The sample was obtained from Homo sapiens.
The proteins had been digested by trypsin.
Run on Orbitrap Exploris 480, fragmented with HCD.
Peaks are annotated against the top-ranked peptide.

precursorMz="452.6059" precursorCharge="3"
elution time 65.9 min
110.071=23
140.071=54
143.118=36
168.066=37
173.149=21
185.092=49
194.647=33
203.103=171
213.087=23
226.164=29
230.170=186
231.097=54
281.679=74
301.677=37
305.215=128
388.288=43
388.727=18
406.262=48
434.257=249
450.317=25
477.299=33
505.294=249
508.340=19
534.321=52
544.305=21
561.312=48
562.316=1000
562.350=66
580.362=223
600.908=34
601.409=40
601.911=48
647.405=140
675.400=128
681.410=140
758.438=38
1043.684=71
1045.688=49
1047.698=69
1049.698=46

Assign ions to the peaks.
226.164	y1²⁺
580.362	y2
681.410	y3
434.257	b1
505.294	b2
562.316	b3
675.400	b4
562.350	y2-H2O
281.679	y2-H2O²⁺
544.305	b3-H2O
758.438	b5-H2O
406.262	a1
477.299	a2
534.321	a3
647.405	a4
203.103	int. TE-CO
213.087	int. TE-H2O
231.097	int. TE
305.215	tag ion

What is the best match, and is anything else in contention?
1) (tmtpro)-EAGITEK(tmtpro) [high]

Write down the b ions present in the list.
b1, b2, b3 and b4.

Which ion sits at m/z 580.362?
For m/z 580.362, the assignment is y2: the last 2 residues (EK), charge 1+.

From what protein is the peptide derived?
Triosephosphate isomerase (TPI1, P60174), residues 136 to 142.

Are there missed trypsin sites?
The peptide contains none.